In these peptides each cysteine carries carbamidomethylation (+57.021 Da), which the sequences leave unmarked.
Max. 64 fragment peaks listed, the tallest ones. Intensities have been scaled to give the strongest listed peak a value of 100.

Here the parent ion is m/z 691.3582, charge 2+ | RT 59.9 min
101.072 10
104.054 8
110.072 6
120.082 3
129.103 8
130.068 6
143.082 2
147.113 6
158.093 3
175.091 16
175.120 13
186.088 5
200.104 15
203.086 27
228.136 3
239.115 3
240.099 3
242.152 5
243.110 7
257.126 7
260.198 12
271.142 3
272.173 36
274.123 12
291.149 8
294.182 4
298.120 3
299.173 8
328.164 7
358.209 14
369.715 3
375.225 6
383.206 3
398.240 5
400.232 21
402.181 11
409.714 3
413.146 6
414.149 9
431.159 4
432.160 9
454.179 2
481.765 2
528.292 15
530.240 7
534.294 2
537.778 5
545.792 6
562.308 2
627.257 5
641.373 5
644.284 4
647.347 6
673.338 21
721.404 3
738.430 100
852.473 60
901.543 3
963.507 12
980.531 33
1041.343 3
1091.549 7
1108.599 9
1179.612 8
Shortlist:
  MAAQQNPLQQPR, high
Elemental formula: C57H96N20O18S; Precursor error: +6.2 ppm; Cleavages seen: 10 of 11; Order taken from the database: M1-A2
Explained peaks: 101.072 is imm Q | 104.054 is imm M | 143.082 is internal-AA | 158.093 is y1-NH3 | 175.091 is a2 | 175.120 is y1 | 200.104 is internal-AQ | 203.086 is b2 | 242.152 is internal-LQ | 243.110 is internal-QN | 257.126 is internal-QQ | 271.142 is internal-AAQ | 272.173 is y2 | 274.123 is b3 | 328.164 is internal-AQQ | 369.715 is y6(2+) | 383.206 is y3-NH3 | 400.232 is y3 | 402.181 is b4 | 528.292 is y4 | 530.240 is b5 | 627.257 is b6-NH3 | 641.373 is y5 | 644.284 is b6 | 721.404 is y6-NH3 | 738.430 is y6 | 852.473 is y7 | 963.507 is y8-NH3 | 980.531 is y8 | 1108.599 is y9

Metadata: Material from Homo sapiens was analysed. The sample: method: Q Exactive, LC-MS/MS. Fragmentation by HCD.